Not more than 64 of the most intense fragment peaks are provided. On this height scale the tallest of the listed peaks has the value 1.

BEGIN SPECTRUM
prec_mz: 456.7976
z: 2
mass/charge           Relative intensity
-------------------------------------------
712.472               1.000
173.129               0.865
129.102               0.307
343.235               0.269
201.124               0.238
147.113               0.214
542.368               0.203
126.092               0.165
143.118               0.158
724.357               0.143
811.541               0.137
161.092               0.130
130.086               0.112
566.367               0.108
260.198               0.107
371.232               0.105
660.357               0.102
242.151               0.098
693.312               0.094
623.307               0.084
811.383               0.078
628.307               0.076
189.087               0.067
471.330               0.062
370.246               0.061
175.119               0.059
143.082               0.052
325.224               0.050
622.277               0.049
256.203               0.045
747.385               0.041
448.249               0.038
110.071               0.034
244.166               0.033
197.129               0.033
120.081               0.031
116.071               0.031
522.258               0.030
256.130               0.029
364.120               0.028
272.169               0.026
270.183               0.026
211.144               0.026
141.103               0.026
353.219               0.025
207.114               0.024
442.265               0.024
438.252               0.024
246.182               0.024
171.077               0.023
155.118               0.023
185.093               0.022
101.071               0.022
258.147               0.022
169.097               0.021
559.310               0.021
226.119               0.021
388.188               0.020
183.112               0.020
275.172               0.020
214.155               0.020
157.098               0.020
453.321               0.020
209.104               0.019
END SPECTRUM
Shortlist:
1. TVK[Acetyl]AKPVK - 90%
Modifications: acetylation on K3; Formula: C42H77N11O11; Theoretical neutral mass: 911.5804 Da; Matched intensity: 69%; Cleavages seen: 7 of 7; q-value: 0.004; Protein match: Histone H1.0 (H1-0, P07305); Position in protein: 162-169; Measured neutral mass: 911.581 Da
Peak annotations: 126.09: imm(K(ac)-NH3); 129.10: y1-H2O; 130.09: y1-NH3; 143.12: imm(K(ac)); 147.11: y1; 173.13: a2; 183.11: b2-H2O; 197.13: int. PV; 201.12: b2; 214.16: int. K[Acetyl]A-CO; 242.15: int. K[Acetyl]A; 246.18: y2; 270.18: int. VK[Acetyl]; 325.22: y3-H2O; 343.24: y3; 353.22: b3-H2O; 370.25: int. K[Acetyl]AK; 371.23: b3; 442.27: b4; 453.32: y4-H2O; 471.33: y4; 542.37: y5; 712.47: y6; 811.54: y7

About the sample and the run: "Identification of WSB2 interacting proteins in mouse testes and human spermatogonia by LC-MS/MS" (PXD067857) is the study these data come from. Organisms in this study: Homo sapiens and Mus musculus. Experimental condition: material: spermatogonia cell line lysate; treatment: anti-WSB2 pull-down. Protease: trypsin. Measured on Orbitrap Fusion Lumos. Fragments with a clear isotope pattern were recalculated as singly charged ions.